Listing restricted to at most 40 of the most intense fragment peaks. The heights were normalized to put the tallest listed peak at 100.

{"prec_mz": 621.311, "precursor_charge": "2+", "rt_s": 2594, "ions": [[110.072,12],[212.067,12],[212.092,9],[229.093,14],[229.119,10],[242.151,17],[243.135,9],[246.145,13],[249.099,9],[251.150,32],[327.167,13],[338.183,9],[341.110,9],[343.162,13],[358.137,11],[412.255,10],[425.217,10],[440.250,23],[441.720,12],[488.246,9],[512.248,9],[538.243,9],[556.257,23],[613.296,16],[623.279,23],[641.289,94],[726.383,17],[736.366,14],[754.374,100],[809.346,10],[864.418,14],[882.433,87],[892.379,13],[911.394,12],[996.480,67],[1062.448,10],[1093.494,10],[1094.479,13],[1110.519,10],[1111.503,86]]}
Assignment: IHSSSEIQNNI 99%
Modified residues: none
Calculated monoisotopic mass: 1240.6048 Da
Intensity explained: 82%
Protein match: Protein TANC2 (TANC2, Q9HCD6)
Location: 618-628
Taxon: Homo sapiens
Neutral mass: 1240.607 Da
Annotated peaks: y2 at 246.145; y4 at 488.246; b2 at 251.150; b3 at 338.183; b4 at 425.217; b5 at 512.248; b6 at 641.289; b7 at 754.374; b8 at 882.433; b8^2 at 441.720; b9 at 996.480; b10 at 1110.519; y2-NH3 at 229.119; y3-NH3 at 343.162; y10-NH3 at 1111.503; y10-NH3^2 at 556.257; b6-H2O at 623.279; b7-H2O at 736.366; b8-H2O at 864.418; b10-NH3 at 1093.494; a6 at 613.296; a7 at 726.383; NN internal at 229.093; IQ internal at 242.151; EI internal at 243.135; immonium H at 110.072

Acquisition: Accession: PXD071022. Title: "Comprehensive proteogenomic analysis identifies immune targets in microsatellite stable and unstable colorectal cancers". organism=Homo sapiens. Frozen tumour tissue was homogenised and lysed in CHAPS. MHC I complexes were immunoprecipitated with W6/32, eluted with acid and peptides desalted on C18 stage tips. Runs used a nanoLC Aurora 25 cm C18 column with a 106 min gradient on an Orbitrap Ascend in DDA mode. The sample: material: primary tumor tissue (colon); clinical group: colorectal adenocarcinoma; extract: HLA class I peptides (W6/32 immunoprecipitation). Was there a digestion step? No, the peptides were measured without protease treatment. Measurements were performed with Orbitrap Ascend as the instrument.